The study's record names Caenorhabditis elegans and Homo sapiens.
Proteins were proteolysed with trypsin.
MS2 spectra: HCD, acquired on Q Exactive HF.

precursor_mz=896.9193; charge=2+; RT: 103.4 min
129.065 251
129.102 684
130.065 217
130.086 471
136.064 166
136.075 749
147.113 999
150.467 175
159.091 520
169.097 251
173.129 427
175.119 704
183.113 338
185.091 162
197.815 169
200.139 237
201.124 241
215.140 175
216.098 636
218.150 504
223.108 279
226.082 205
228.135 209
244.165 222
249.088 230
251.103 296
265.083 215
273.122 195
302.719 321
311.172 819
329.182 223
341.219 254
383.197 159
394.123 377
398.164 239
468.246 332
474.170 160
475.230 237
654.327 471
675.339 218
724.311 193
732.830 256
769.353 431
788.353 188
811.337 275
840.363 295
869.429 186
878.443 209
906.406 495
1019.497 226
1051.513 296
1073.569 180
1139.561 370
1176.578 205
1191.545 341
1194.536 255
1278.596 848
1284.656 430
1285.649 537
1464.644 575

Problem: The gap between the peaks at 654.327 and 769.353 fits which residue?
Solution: Observed difference: 115.026. Matching residue: aspartate (D). Residue mass: 115.027.

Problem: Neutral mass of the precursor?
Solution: Applying (m/z − 1.00728) × 2 yields 1791.824 Da.

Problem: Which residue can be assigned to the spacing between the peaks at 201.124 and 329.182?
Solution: Difference 128.058, in line with glutamine (Q) (residue mass 128.059).

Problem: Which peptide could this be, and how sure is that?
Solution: {"ISQWSGDLHDWSYAK": "confident, 99%"}

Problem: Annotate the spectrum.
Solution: 129.102 is y1-H2O | 130.086 is y1-NH3 | 136.075 is imm. Y | 147.113 is y1 | 159.091 is imm. W | 173.129 is a2 | 183.113 is b2-H2O | 200.139 is y2-H2O | 201.124 is b2 | 216.098 is internal SQ | 218.150 is y2 | 223.108 is internal SY-CO | 251.103 is internal SY | 311.172 is b3-H2O | 329.182 is b3 | 468.246 is y4 | 654.327 is y5 | 724.311 is y12-NH3++ | 732.830 is y12++ | 769.353 is y6 | 788.353 is b13++ | 840.363 is y14++ | 869.429 is b8-H2O | 906.406 is y7 | 1019.497 is y8 | 1191.545 is y10 | 1278.596 is y11 | 1464.644 is y12